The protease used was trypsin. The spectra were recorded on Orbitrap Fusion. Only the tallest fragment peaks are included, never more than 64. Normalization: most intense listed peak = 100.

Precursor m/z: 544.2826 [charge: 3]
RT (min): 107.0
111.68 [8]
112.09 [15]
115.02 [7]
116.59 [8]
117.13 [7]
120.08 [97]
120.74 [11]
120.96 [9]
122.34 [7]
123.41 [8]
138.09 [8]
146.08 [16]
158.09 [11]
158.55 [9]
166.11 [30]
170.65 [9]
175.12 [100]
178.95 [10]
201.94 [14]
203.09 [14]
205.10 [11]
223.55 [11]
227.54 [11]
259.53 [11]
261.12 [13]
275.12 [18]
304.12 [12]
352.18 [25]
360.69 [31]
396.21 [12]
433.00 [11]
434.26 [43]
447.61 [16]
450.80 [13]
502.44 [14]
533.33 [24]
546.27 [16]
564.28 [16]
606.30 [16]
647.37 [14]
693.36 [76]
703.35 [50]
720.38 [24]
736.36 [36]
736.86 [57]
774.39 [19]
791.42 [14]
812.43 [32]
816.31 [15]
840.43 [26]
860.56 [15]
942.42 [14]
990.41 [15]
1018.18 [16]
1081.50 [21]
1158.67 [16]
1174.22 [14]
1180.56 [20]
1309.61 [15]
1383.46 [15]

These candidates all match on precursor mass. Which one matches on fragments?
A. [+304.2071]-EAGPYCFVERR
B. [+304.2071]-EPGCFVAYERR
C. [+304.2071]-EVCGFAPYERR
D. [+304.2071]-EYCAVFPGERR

C = [+304.2071]-EVCGFAPYERR.

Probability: 99%
Matched peaks:
mz,ion
175.12,y1
166.11,y2++
720.38,y5
360.69,y5++
791.42,y6
396.21,y6++
434.26,b1
533.33,b2
693.36,b4
840.43,b5
158.09,y1-NH3
606.30,y4-NH3
703.35,y5-NH3
352.18,y5-NH3++
774.39,y6-NH3
1081.50,y9-NH3
1180.56,y10-NH3
812.43,a5
205.10,internal GF
261.12,internal PY
546.27,internal PYER
112.09,immonium R-NH3
120.08,immonium F